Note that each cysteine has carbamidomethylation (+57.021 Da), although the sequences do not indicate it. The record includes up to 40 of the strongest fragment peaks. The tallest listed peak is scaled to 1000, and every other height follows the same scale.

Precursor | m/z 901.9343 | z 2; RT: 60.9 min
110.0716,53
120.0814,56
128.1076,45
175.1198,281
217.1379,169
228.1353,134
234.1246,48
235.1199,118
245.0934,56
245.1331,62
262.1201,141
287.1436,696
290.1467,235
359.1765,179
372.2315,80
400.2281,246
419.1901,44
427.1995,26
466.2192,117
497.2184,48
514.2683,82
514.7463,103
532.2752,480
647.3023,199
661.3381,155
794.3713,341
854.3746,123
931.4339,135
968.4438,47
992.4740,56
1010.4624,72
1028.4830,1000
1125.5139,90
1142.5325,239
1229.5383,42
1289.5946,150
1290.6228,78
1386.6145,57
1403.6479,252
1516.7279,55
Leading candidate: (ac)-IMINFNPHFDLEDR
Chance of being right: 0.99
Other possibilities: -
Modifications: acetylation on the N-terminus
Mass error: +4.6 ppm
Backbone bonds with an ion: 12 of 13
Protein match: Neuropilin-1 (NRP1, O14786)
Protein's organism: Homo sapiens
Order taken from the database: I1-M2
Assignments:
* 110.07 = immonium H
* 120.08 = immonium F
* 128.11 = a1
* 175.12 = y1
* 217.14 = internal-MI-28
* 228.14 = internal-IN
* 234.12 = internal-NF-28
* 235.12 = internal-PH
* 245.13 = internal-MI
* 262.12 = internal-NF
* 287.14 = b2
* 290.15 = y2
* 359.18 = internal-MIN
* 372.23 = a3
* 400.23 = b3
* 419.19 = y3
* 466.22 = y7^2+
* 497.22 = internal-PHFD
* 514.27 = b4
* 514.75 = y8^2+
* 532.28 = y4
* 647.30 = y5
* 661.34 = b5
* 794.37 = y6
* 931.43 = y7
* 992.47 = b8-17
* 1028.48 = y8
* 1142.53 = y9
* 1289.59 = y10
* 1386.61 = y11-17
* 1403.65 = y11
* 1516.73 = y12

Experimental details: The sample was sourced from Homo sapiens. The protease used was trypsin. Frag. method: HCD.